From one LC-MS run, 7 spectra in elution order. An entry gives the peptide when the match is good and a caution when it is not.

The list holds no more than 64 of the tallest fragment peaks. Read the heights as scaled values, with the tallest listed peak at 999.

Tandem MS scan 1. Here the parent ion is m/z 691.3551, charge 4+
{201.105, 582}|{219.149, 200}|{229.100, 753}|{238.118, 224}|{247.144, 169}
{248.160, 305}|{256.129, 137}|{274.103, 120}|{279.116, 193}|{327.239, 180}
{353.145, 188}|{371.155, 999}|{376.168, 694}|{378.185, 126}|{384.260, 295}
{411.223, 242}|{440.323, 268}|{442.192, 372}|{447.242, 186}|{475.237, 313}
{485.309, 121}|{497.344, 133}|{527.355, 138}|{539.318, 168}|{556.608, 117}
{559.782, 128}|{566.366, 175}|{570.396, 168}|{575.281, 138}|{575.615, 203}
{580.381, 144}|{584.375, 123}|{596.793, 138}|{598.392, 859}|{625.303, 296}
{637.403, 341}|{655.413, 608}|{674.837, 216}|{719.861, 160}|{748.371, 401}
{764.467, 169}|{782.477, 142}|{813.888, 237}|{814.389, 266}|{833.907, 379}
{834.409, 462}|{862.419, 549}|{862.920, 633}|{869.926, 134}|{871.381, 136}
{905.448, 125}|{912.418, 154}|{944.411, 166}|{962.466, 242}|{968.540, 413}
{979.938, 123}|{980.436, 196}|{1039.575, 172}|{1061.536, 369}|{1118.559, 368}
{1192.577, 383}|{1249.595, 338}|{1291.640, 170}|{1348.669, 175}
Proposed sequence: KVVISAPSADAPMFVMGVNH[Carbamidomethyl]DKYTK (65%)
Annotated peaks: SAP-H2O internal (238.118); y2 (248.160); SAP internal (256.129); SAD internal (274.103); b3 (327.239); PSAD internal (371.155); PMF internal (376.168); MFV internal (378.185); y3 (411.223); b4 (440.323); PSADA internal (442.192); PMFV internal (475.237); b5 (527.355); y4 (539.318); y9(2+) (559.782); a6 (570.396); y14(3+) (575.281); y14(3+) M+1 (575.615); b6-H2O (580.381); b6 (598.392); y10(2+) (625.303); y11(2+) (674.837); y12(2+) (748.371); b8-H2O (764.467); b8 (782.477); y13(2+) (813.888); y13(2+) M+1 (814.389); y14(2+) (862.419); y14(2+) M+1 (862.920); y7 (962.466); b10 (968.540); b11 (1039.575); y8 (1061.536); y9 (1118.559); y10 (1249.595); y11 (1348.669)

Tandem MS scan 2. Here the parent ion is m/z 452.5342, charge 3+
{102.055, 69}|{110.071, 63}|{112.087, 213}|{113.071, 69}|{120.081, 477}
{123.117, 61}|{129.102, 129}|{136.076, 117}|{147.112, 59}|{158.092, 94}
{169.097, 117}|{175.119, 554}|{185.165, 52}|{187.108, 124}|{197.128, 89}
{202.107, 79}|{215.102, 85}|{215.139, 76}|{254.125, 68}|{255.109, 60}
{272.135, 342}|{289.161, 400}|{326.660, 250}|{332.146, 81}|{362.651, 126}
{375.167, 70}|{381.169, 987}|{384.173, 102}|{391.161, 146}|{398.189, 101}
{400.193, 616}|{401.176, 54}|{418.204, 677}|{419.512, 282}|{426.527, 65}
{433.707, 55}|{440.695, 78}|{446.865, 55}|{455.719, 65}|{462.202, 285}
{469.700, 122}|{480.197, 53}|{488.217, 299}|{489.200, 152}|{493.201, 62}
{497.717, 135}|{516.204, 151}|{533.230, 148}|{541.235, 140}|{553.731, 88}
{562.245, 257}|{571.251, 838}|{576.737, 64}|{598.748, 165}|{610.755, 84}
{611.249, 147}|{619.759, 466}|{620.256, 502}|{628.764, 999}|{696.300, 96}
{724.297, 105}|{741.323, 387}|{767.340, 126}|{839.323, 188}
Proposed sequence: VDFNVPLDENR plus a calcium ion in place of two protons (+37.947 Da), site not determined (90%)
Annotated peaks: imm. E (102.055); imm. R-NH3 (112.087); imm. F (120.081); y1-NH3 (158.092); y1 (175.119); a2 (187.108); VP internal (197.128); b2 (215.102); y2-NH3 (272.135); y2 (289.161); y8(3+) (332.146); y9(3+) (381.169); y6(2+) (391.161); y3-H2O (400.193); y3-NH3 (401.176); y3 (418.204); y10(3+) (419.512); y7(2+) (440.695); y8-NH3(2+) (489.200); y8(2+) (497.717); y9-H2O(2+) (562.245); y9(2+) (571.251); y10-H2O(2+) (619.759); y10-NH3(2+) (620.256); y10(2+) (628.764)

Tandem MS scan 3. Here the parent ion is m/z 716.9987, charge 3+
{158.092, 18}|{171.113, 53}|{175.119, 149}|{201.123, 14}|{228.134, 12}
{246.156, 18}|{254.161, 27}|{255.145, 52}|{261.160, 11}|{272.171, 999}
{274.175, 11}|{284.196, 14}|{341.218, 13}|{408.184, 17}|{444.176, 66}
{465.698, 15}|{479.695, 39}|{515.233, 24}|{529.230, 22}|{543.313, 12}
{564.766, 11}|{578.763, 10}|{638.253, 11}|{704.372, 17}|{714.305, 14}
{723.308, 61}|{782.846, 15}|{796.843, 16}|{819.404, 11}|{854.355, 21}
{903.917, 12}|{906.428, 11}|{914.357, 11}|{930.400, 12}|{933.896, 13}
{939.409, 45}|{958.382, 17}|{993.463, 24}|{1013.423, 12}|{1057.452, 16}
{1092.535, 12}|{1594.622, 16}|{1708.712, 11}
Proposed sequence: GILGYTEDAVVSSDFIGDPR plus a calcium ion in place of two protons (+37.947 Da), site not determined (90%)
Annotated peaks: y1-NH3 (158.092); b2 (171.113); y1 (175.119); y2-H2O (254.161); y2-NH3 (255.145); FI internal (261.160); y2 (272.171); b3 (284.196); b4 (341.218); y6 (704.372); y7 (819.404); y8 (906.428); b9 (958.382); y9 (993.463); b10 (1057.452); y10 (1092.535)

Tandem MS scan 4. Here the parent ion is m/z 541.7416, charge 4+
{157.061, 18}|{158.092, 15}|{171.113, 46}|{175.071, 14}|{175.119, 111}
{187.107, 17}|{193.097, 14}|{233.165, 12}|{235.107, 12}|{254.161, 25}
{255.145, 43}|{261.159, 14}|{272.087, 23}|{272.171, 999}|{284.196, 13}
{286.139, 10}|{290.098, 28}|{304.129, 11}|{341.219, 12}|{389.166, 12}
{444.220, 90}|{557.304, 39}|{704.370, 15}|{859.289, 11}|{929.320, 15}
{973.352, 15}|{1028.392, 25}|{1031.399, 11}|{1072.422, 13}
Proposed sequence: GILGYTEDAVVSSDFIGDPR plus an iron(III) ion in place of three protons (+52.911 Da), site not determined (90%)
Annotated peaks: SS-H2O internal (157.061); y1-NH3 (158.092); b2 (171.113); SS internal (175.071); y1 (175.119); VS internal (187.107); FI-CO internal (233.165); y2-H2O (254.161); y2-NH3 (255.145); FI internal (261.159); SSD-H2O internal (272.087); y2 (272.171); b3 (284.196); DAV internal (286.139); SSD internal (290.098); b4 (341.219); VSSD internal (389.166); y4 (444.220); y5 (557.304); y6 (704.370); b9 (973.352); b10 (1072.422)

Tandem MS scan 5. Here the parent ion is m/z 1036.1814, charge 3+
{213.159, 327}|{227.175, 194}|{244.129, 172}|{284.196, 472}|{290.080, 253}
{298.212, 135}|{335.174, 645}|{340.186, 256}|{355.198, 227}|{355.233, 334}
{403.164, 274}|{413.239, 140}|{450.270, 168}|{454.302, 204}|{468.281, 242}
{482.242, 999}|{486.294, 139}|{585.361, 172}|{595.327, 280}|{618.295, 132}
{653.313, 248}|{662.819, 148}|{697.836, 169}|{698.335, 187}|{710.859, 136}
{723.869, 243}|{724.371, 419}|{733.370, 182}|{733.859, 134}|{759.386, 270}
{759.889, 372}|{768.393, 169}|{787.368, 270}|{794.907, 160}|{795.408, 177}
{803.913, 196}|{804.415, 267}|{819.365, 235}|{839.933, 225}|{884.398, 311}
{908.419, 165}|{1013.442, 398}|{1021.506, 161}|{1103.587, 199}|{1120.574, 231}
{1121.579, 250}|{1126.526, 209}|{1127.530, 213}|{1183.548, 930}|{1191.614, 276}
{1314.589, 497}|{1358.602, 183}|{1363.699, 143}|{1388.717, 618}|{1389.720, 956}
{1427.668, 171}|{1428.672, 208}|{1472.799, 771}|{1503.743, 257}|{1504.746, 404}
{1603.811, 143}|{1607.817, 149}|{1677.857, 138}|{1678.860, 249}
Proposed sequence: VIAETGAGQHGVATATAAALMGLEC[Carbamidomethyl]EIFMGK isolated at M+2 (99%)
Calculated mass: 3103.5141 Da | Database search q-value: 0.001
Annotated peaks: b2 (213.159); ATA internal (244.129); b3 (284.196); EC[Carbamidomethyl] internal (290.080); y3 (335.174); LEC[Carbamidomethyl] internal (403.164); b4 (413.239); y4 (482.242); y5 (595.327); b16-H2O(2+) (723.869); y6 (724.371); b17-H2O(2+) (759.386); b17-H2O(2+) M+1 (759.889); b17(2+) (768.393); b18-H2O(2+) (794.907); b18-H2O(2+) M+1 (795.408); b18(2+) (803.913); b18(2+) M+1 (804.415); y7 (884.398); y8 (1013.442); b11 (1021.506); b12 (1120.574); b12 M+1 (1121.579); y9 (1126.526); y9 M+1 (1127.530); y10 (1183.548); b13 (1191.614); y11 (1314.589); b15 (1363.699); y12 (1427.668); y12 M+1 (1428.672); b19 (1677.857); b19 M+1 (1678.860)

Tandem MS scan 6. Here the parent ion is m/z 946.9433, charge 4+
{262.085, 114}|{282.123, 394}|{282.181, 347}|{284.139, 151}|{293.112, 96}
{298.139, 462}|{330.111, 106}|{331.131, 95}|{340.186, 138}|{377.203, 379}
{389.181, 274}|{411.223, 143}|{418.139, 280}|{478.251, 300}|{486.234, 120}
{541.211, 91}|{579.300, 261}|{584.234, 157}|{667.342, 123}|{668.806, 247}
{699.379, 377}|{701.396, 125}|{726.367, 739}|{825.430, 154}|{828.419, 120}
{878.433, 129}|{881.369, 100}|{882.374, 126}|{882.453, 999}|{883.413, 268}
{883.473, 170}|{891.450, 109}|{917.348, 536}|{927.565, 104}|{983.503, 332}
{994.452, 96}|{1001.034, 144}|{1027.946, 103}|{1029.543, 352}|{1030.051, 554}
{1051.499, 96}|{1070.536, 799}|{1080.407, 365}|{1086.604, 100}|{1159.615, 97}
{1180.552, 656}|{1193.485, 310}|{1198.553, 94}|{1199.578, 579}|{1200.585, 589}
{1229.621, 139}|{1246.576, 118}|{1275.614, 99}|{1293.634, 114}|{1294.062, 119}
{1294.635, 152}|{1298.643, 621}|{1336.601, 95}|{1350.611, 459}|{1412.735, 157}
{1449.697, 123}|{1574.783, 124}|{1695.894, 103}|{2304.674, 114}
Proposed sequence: ISVYGFTDPAEIPWSEC[Carbamidomethyl]GAEYIVESTGVFTTTEK isolated at M+1 (90%)
Calculated mass: 3782.7549 Da | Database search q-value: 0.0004
Annotated peaks: b3-H2O (282.181); PW internal (284.139); EY internal (293.112); PAE internal (298.139); EIP internal (340.186); y3 (377.203); PAEI internal (411.223); EC[Carbamidomethyl]GA internal (418.139); y4 (478.251); y5 (579.300); b6 (667.342); y6 (726.367); y7 (825.430); y8 (882.453); b8 (883.413); y9 (983.503); b10 (1051.499); y10 (1070.536); b11 (1180.552); y11 (1199.578); y11 M+1 (1200.585); b12-H2O (1275.614); b12 (1293.634); b12 M+1 (1294.635); y12 (1298.643); y14 (1574.783)

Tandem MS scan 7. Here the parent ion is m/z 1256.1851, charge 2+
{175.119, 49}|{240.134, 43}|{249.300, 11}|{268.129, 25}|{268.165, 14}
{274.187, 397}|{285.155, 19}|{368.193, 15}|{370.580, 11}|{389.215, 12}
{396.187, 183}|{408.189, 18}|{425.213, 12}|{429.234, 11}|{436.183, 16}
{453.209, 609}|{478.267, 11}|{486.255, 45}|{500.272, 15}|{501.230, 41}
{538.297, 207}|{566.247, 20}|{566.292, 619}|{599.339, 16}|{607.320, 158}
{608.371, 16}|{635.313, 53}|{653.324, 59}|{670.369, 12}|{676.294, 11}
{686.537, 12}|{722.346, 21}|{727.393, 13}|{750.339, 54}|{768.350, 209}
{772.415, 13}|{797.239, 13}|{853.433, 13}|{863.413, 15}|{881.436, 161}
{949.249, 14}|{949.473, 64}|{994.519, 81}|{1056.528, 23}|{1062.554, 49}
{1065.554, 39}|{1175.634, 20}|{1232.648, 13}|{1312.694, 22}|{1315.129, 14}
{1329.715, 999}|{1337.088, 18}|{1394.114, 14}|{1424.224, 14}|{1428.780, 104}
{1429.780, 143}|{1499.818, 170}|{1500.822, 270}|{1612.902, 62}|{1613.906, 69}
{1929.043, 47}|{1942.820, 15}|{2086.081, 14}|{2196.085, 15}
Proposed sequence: QGVQGISDLIAVPGLINLDFADVR isolated at M+1 (98%)
Calculated mass: 2509.3540 Da | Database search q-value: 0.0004
Annotated peaks: y1 (175.119); b3-NH3 (268.129); AVP internal (268.165); y2 (274.187); b3 (285.155); y3 (389.215); b4-NH3 (396.187); ISDL internal (429.234); b5-NH3 (453.209); b6-NH3 (566.292); y5 (607.320); PGLINL internal (608.371); b7-NH3 (653.324); y6 (722.346); b8-NH3 (768.350); b9-NH3 (881.436); y8 (949.473); b10-NH3 (994.519); y9 (1062.554); b11-NH3 (1065.554); y10 (1175.634); y12-NH3 (1312.694); y12 (1329.715); y13 (1428.780); y13 M+1 (1429.780); y14 (1499.818); y14 M+1 (1500.822); y15 (1612.902); y15 M+1 (1613.906)

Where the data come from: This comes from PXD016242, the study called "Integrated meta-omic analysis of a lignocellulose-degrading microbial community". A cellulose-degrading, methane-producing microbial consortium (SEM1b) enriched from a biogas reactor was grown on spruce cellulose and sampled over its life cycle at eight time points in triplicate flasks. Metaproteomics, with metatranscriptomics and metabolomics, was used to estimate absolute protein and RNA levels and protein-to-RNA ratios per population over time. Cells separated from substrate by centrifugation, bead-beating lysis, SDS-PAGE with each lane cut into 16 slices, in-gel trypsin digestion, C18 desalting; nanoLC-MS/MS on Q Exactive, 90 min gradient, data-dependent top-10, label-free quantification. Sample conditions: organism: SEM1b microbial consortium (Ruminiclostridium thermocellum, Coprothermobacter proteolyticus, Methanothermobacter thermautotrophicus and others); material: cells from culture; medium: spruce cellulose medium; time: 13 h. Enzyme used for proteolysis: trypsin. Spectra from Q Exactive, fragmentation method HCD.